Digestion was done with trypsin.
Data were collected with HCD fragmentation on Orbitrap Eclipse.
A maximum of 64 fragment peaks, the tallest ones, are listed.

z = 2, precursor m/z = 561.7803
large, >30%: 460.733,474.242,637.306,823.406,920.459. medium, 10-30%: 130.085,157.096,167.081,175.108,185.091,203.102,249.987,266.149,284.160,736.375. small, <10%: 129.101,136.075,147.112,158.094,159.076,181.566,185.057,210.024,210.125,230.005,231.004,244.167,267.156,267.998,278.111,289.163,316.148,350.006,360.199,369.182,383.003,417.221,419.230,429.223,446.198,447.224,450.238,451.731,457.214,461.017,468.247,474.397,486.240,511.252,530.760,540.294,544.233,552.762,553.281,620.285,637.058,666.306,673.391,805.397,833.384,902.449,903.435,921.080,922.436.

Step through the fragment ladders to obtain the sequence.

Charge 2+ and m/z 561.7803 put the neutral mass of the precursor at 1121.546 Da.

Stepping through the y ions from the C-terminus, beginning from water plus a proton (19.018):
y 289.163: +270.145 = a gap (could be N + R, in either order)
y 360.199: +71.036 = A
y 417.221: +57.022 = G
y 474.242: +57.021 = G
y 637.306: +163.064 = Y
y 736.375: +99.069 = V
y 823.406: +87.031 = S
y 920.459: +97.053 = P
Delta (MH+ - last y): 202.09 = a gap (could be A + M, or T + T, in either order)

The steps fix [202.09]PSVYGGA[270.145], where a mass stands for residues that they leave open.

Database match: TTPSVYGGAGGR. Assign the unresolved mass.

202.09: TT, 202.095 by calculation
270.145: GGR, 270.144 by calculation
Its calculated mass is 1121.547 Da, and the precursor gives 1121.546.

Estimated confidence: 0.99
Interpreted peaks: Imm-Y (136.075); y1-NH3 (158.094); a2 (175.108); b2-H2O (185.091); b2 (203.102); int PSV-H2O (266.149); int YGG (278.111); int PSV (284.160); y3 (289.163); y4 (360.199); y5 (417.221); int PSVY (447.224); y10-H2O 2+ (451.731); y6-NH3 (457.214); y10 2+ (460.733); b5-H2O (468.247); y6 (474.242); y11 2+ (511.252); y7-NH3 (620.285); y7 (637.306); y8 (736.375); y9-H2O (805.397); y9 (823.406); y10-H2O (902.449); y10-NH3 (903.435); y10 (920.459)